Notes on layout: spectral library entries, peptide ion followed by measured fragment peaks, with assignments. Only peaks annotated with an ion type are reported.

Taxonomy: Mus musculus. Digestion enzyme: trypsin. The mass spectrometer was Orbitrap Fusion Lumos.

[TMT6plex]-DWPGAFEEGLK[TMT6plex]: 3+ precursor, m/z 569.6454
* m/z:120.081 | height:95 | label:immonium F
* m/z:155.082 | height:3 | label:int(PG)
* m/z:159.092 | height:2 | label:immonium W
* m/z:226.119 | height:3 | label:int(PGA)
* m/z:230.171 | height:41 | label:tag ion
* m/z:231.098 | height:2 | label:int(EE-CO)
* m/z:241.082 | height:8 | label:int(EE-H2O)
* m/z:249.124 | height:8 | label:int(FE-CO)
* m/z:259.093 | height:5 | label:int(EE)
* m/z:277.119 | height:10 | label:int(FE)
* m/z:345.198 | height:36 | label:b1
* m/z:376.276 | height:100 | label:y1
* m/z:489.361 | height:19 | label:y2
* m/z:503.282 | height:12 | label:a2
* m/z:531.277 | height:39 | label:b2
* m/z:546.382 | height:44 | label:y3
* m/z:628.330 | height:5 | label:b3
* m/z:657.359 | height:2 | label:a4
* m/z:657.415 | height:5 | label:y4-H2O
* m/z:675.425 | height:19 | label:y4
* m/z:685.352 | height:50 | label:b4
* m/z:728.394 | height:29 | label:a5
* m/z:756.389 | height:51 | label:b5
* m/z:786.457 | height:6 | label:y5-H2O
* m/z:804.467 | height:6 | label:y5
* m/z:875.462 | height:6 | label:a6
* m/z:903.457 | height:10 | label:b6
* m/z:1032.499 | height:3 | label:b7
Conf.: 99%

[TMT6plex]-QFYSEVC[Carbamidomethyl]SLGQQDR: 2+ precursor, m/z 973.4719
* m/z:120.081 | height:8 | label:immonium F
* m/z:136.076 | height:7 | label:immonium Y
* m/z:158.093 | height:9 | label:y1-NH3
* m/z:175.119 | height:41 | label:y1
* m/z:201.124 | height:7 | label:int(SL)
* m/z:217.082 | height:5 | label:int(SE)
* m/z:230.170 | height:100 | label:tag ion
* m/z:273.119 | height:5 | label:y2-NH3
* m/z:316.150 | height:6 | label:int(SEV)
* m/z:330.234 | height:31 | label:a1
* m/z:358.229 | height:51 | label:b1
* m/z:398.173 | height:5 | label:int(FYS)
* m/z:418.204 | height:5 | label:y3
* m/z:427.229 | height:4 | label:int(LGQQ)
* m/z:460.220 | height:4 | label:int(VC[Carbamidomethyl]SL)
* m/z:477.304 | height:17 | label:a2
* m/z:505.298 | height:17 | label:b2
* m/z:586.259 | height:6 | label:y5-NH3
* m/z:603.285 | height:7 | label:y5
* m/z:640.367 | height:7 | label:a3
* m/z:668.360 | height:13 | label:b3
* m/z:755.395 | height:9 | label:b4
* m/z:803.394 | height:5 | label:y7
* m/z:856.444 | height:8 | label:a5
* m/z:884.436 | height:19 | label:b5
* m/z:983.508 | height:7 | label:b6
* m/z:1191.542 | height:6 | label:y10
* m/z:1278.575 | height:6 | label:y11
* m/z:1441.644 | height:5 | label:y12
Conf.: 99%

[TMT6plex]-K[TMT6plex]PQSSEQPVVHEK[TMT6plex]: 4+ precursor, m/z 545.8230
* m/z:169.134 | height:8 | label:int(PV-CO)
* m/z:197.129 | height:4 | label:int(PV)
* m/z:226.119 | height:4 | label:int(PQ)
* m/z:230.170 | height:24 | label:tag ion
* m/z:237.135 | height:2 | label:int(VH)
* m/z:239.114 | height:3 | label:int(HE-CO)
* m/z:267.109 | height:3 | label:int(HE)
* m/z:294.218 | height:6 | label:b1(2+)
* m/z:321.693 | height:22 | label:y3(2+)
* m/z:371.227 | height:4 | label:y4(2+)
* m/z:376.276 | height:27 | label:y1
* m/z:406.774 | height:6 | label:b3(2+)
* m/z:441.284 | height:2 | label:b4-H2O(2+)
* m/z:450.290 | height:9 | label:b4(2+)
* m/z:484.800 | height:6 | label:b5-H2O(2+)
* m/z:487.308 | height:4 | label:y2-H2O
* m/z:493.806 | height:16 | label:b5(2+)
* m/z:505.319 | height:40 | label:y2
* m/z:529.226 | height:2 | label:int(PQSSE)
* m/z:558.328 | height:52 | label:b6(2+)
* m/z:559.433 | height:2 | label:a1
* m/z:587.429 | height:10 | label:b1
* m/z:613.353 | height:3 | label:b7-H2O(2+)
* m/z:613.846 | height:3 | label:b7-NH3(2+)
* m/z:622.357 | height:100 | label:b7(2+)
* m/z:642.378 | height:38 | label:y3
* m/z:657.286 | height:3 | label:int(PQSSEQ)
* m/z:662.372 | height:2 | label:b8-NH3(2+)
* m/z:670.883 | height:7 | label:b8(2+)
* m/z:711.907 | height:2 | label:b9-NH3(2+)
* m/z:720.418 | height:10 | label:b9(2+)
* m/z:741.447 | height:18 | label:y4
* m/z:840.516 | height:3 | label:y5
* m/z:937.566 | height:5 | label:y6
* m/z:1115.647 | height:5 | label:b6
* m/z:1243.703 | height:4 | label:b7
Conf.: 99%

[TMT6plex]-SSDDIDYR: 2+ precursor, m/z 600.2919
* m/z:136.076 | height:16 | label:immonium Y
* m/z:157.109 | height:1 | label:y1-H2O
* m/z:158.093 | height:7 | label:y1-NH3
* m/z:175.119 | height:23 | label:y1
* m/z:229.119 | height:1 | label:int(DI)
* m/z:230.171 | height:15 | label:tag ion
* m/z:251.103 | height:4 | label:int(DY-CO)
* m/z:279.098 | height:1 | label:int(DY)
* m/z:289.208 | height:3 | label:a1
* m/z:317.203 | height:4 | label:b1
* m/z:318.094 | height:2 | label:int(SDD)
* m/z:320.172 | height:2 | label:y2-H2O
* m/z:321.156 | height:12 | label:y2-NH3
* m/z:338.183 | height:100 | label:y2
* m/z:376.240 | height:2 | label:a2
* m/z:404.235 | height:2 | label:b2
* m/z:436.183 | height:2 | label:y3-NH3
* m/z:453.210 | height:1 | label:y3
* m/z:519.262 | height:12 | label:b3
* m/z:566.294 | height:6 | label:y4
* m/z:616.278 | height:2 | label:b4-H2O
* m/z:634.289 | height:37 | label:b4
* m/z:681.321 | height:4 | label:y5
* m/z:719.378 | height:1 | label:a5
* m/z:747.373 | height:5 | label:b5
* m/z:844.389 | height:2 | label:b6-H2O
* m/z:862.400 | height:28 | label:b6
* m/z:883.379 | height:1 | label:y7
Conf.: 99%

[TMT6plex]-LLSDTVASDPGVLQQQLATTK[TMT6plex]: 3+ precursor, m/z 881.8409
* m/z:155.082 | height:47 | label:int(PG)
* m/z:213.087 | height:8 | label:int(DP)
* m/z:230.171 | height:100 | label:tag ion
* m/z:242.150 | height:21 | label:int(LQ)
* m/z:254.150 | height:30 | label:int(PGV)
* m/z:257.125 | height:19 | label:int(QQ)
* m/z:270.109 | height:11 | label:int(DPG)
* m/z:315.260 | height:17 | label:a1
* m/z:343.255 | height:36 | label:b1
* m/z:367.235 | height:6 | label:int(PGVL)
* m/z:370.210 | height:9 | label:int(LQQ)
* m/z:376.277 | height:73 | label:y1
* m/z:428.344 | height:5 | label:a2
* m/z:456.339 | height:25 | label:b2
* m/z:477.324 | height:48 | label:y2
* m/z:543.371 | height:10 | label:b3
* m/z:578.372 | height:49 | label:y3
* m/z:631.399 | height:7 | label:y4-H2O
* m/z:649.410 | height:68 | label:y4
* m/z:658.398 | height:68 | label:b4
* m/z:731.451 | height:7 | label:a5
* m/z:741.435 | height:22 | label:b5-H2O
* m/z:759.446 | height:66 | label:b5
* m/z:762.494 | height:35 | label:y5
* m/z:830.520 | height:11 | label:a6
* m/z:840.505 | height:11 | label:b6-H2O
* m/z:858.515 | height:44 | label:b6
* m/z:890.552 | height:15 | label:y6
* m/z:929.552 | height:28 | label:b7
* m/z:998.573 | height:9 | label:b8-H2O
* m/z:1001.586 | height:6 | label:y7-NH3
* m/z:1016.584 | height:16 | label:b8
* m/z:1018.608 | height:12 | label:y7
* m/z:1113.600 | height:13 | label:b9-H2O
* m/z:1131.611 | height:90 | label:b9
* m/z:1146.668 | height:6 | label:y8
* m/z:1285.685 | height:14 | label:b11
Conf.: 99%